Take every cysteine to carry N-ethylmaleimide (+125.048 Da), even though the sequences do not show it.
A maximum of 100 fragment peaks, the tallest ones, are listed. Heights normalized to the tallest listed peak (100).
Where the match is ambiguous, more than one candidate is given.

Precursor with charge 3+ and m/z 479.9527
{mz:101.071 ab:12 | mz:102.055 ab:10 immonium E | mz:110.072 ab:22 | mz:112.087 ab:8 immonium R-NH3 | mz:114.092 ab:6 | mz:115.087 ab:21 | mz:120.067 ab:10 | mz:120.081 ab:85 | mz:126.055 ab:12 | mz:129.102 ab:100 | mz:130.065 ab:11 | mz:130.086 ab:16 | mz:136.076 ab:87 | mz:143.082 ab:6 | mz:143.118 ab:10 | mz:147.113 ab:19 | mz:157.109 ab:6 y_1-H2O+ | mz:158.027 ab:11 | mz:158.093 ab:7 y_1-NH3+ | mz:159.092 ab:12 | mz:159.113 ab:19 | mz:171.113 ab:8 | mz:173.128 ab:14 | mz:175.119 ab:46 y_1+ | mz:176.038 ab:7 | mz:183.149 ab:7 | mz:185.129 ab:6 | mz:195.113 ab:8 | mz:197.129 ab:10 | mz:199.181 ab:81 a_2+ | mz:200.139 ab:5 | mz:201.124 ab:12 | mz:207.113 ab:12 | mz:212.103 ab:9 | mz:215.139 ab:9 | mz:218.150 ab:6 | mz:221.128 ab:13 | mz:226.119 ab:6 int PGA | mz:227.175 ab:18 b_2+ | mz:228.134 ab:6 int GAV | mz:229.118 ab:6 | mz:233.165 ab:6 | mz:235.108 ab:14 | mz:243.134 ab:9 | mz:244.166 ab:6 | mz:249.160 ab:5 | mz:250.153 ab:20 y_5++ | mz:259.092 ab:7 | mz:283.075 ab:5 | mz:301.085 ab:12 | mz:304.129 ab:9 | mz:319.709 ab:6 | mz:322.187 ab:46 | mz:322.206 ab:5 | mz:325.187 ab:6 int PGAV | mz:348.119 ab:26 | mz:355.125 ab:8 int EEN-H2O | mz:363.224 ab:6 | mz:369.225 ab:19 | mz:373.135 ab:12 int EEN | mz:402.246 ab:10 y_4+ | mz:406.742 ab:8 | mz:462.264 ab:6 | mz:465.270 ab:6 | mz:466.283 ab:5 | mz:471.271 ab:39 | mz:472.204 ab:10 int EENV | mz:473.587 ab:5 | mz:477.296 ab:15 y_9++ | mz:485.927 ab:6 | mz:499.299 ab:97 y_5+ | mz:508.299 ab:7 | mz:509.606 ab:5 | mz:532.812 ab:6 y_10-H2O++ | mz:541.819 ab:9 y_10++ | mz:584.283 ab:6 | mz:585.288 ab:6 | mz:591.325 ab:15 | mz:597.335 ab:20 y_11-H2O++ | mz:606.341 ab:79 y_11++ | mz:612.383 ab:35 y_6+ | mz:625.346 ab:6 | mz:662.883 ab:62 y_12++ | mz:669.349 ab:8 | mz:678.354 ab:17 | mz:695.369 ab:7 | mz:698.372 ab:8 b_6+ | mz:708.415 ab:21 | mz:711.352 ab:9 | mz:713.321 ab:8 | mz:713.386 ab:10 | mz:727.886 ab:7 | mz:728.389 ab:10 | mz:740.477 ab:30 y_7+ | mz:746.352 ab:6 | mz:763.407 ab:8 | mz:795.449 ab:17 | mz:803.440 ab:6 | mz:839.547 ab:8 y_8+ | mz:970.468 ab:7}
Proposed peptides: {"LLEENVKIPGAVR": "confident"}
Modified residues: none
Formula: C64H112N18O19
Share of listed intensity explained: 38%
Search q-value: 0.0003
Organism: Drosophila melanogaster
Order not fixed by the main ion series: G10-V12

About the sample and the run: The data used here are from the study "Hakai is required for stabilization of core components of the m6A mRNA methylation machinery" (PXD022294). The sample was sourced from Drosophila melanogaster. The sample: strain: S2R+; material: cells; genotype: control knockdown (lacZ dsRNA). Protease: trypsin. Run on Q Exactive Plus, fragmented with HCD.